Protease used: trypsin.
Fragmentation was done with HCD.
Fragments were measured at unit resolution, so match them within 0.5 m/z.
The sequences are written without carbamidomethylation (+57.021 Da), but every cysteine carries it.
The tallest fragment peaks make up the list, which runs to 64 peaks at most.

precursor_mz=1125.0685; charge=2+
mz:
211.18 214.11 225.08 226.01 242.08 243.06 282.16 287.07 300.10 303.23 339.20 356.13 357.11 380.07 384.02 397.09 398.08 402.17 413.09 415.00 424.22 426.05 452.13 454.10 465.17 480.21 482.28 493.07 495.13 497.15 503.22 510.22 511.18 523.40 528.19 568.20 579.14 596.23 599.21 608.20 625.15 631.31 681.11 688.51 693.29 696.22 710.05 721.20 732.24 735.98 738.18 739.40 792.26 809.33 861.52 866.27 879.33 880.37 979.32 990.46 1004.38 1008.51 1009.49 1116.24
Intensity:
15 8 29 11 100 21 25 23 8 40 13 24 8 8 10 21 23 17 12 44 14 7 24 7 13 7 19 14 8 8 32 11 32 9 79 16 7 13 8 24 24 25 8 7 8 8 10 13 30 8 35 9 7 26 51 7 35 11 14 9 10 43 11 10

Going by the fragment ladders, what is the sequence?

Taking the precursor at m/z 1125.0685 with its charge of 2+, we get a neutral mass of 2248.122 Da.

The y series is read from the C-terminus and starts from water plus a proton (19.018):
y2 303.23: +284.21 = perhaps F + H, or H + M(+15.99), or K/Q + R (order unknown)
y3 402.17: +98.94 = V
y4 503.22: +101.05 = T
y5 631.31: +128.09 = K/Q
y6 732.24: +100.93 = T
y7 879.33: +147.09 = F
y8 1008.51: +129.18 = E
Between the last y ion and the whole peptide (MH+): 1240.62 = a gap, not read here

b series, read from the N-terminus, starting from a proton (1.007):
b2 242.08: +241.07 = perhaps K/Q + L/I (order unknown)
b3 356.13: +114.05 = N
b4 413.09: +56.96 = G
b5 528.19: +115.10 = D
b6 625.15: +96.96 = P
b7 738.18: +113.03 = L/I
b8 809.33: +71.15 = A
b9 866.27: +56.94 = G
b10 979.32: +113.05 = L/I

Given the precursor mass, the b ion at 979.32 and the y ion at 1008.51 break bonds that are 262.31 apart: perhaps D + F, or D + M(+15.99), or M + M, or V + Y (order unknown)

From these steps alone: [gap 241.07]NGDPLAGL[gap 262.31]EFT(K/Q)TV[gap 284.21]. L stands for leucine or isoleucine, which have the same mass.

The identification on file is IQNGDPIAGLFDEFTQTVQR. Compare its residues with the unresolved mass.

The gap of 241.07 is IQ, calculated 241.143.
The gap of 262.31 is FD, calculated 262.095.
The gap of 284.21 is QR, calculated 284.160.
Calculated mass 2248.112 Da; observed 2248.122 Da.

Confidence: very high
Matched peaks:
* 214.11 = a2+
* 225.08 = b2-NH3+
* 242.08 = b2+
* 303.23 = y2+
* 339.20 = b3-NH3+
* 356.13 = b3+
* 357.11 = b3+ 13C
* 402.17 = y3+
* 413.09 = b4+
* 503.22 = y4+
* 510.22 = b5-H2O+
* 511.18 = b5-NH3+
* 528.19 = b5+
* 608.20 = b6-NH3+
* 625.15 = b6+
* 631.31 = y5+
* 721.20 = b7-NH3+
* 732.24 = y6+
* 738.18 = b7+
* 792.26 = b8-NH3+
* 809.33 = b8+
* 861.52 = y15++
* 866.27 = b9+
* 879.33 = y7+
* 880.37 = y7+ 13C
* 979.32 = b10+
* 990.46 = y8-H2O+
* 1004.38 = y18++
* 1008.51 = y8+
* 1009.49 = y8+ 13C
* 1116.24 = parent-H2O++